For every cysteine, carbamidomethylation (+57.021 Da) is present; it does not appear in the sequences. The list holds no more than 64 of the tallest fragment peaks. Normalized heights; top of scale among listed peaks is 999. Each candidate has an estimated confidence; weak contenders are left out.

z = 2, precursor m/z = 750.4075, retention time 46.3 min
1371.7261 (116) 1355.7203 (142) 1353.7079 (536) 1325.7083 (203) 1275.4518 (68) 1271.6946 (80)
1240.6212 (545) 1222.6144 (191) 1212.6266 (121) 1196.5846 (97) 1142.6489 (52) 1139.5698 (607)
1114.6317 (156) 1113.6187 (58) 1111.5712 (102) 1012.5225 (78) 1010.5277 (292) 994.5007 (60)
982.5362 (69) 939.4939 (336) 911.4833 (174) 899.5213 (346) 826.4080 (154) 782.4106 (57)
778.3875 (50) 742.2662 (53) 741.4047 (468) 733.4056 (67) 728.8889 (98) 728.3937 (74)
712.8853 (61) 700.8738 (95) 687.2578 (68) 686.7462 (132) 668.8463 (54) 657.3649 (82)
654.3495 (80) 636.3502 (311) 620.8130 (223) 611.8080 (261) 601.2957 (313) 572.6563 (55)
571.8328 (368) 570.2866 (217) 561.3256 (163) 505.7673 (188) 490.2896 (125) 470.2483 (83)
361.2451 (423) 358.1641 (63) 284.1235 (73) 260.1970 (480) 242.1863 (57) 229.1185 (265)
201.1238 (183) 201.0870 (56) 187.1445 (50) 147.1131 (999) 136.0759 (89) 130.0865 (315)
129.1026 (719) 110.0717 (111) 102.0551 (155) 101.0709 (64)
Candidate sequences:
1) VEESRPGAIAETLK, probability 99%
Formula: C64H110N18O23; Monoisotopic mass: 1498.7991 Da; Precursor error: +0.9 ppm; Bond coverage: 10 of 13; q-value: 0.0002; Precursor neutral mass: 1498.800 Da; Stretches of unproven order: S4-R5, P6-A8
Fragment matches:
102.06 → E immonium
129.10 → y1-H2O
130.09 → y1-NH3
147.11 → y1
201.09 → int AE
201.12 → a2
229.12 → b2
242.19 → y2-H2O
260.20 → y2
358.16 → b3
361.25 → y3
470.25 → b9^2
490.29 → y4
505.77 → b10^2
561.33 → y5
570.29 → b11^2
571.83 → y11^2
601.30 → b5
611.81 → b12-H2O^2
620.81 → b12^2
636.35 → y12^2
668.85 → b13-NH3^2
700.87 → y13^2
741.40 → precursor-H2O^2
826.41 → b8
899.52 → y9
939.49 → b9
982.54 → a10
1010.53 → b10
1111.57 → a11
1139.57 → b11
1142.65 → y11
1212.63 → a12
1222.61 → b12-H2O
1240.62 → b12
1271.69 → y12
1325.71 → a13
1353.71 → b13

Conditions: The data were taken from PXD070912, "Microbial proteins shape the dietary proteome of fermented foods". Recorded for this sample: material: tempeh; extract: SDS lysate, S-Trap tryptic peptides. Proteolysis: trypsin. The spectra come from Orbitrap Exploris 480, and fragmentation was by HCD.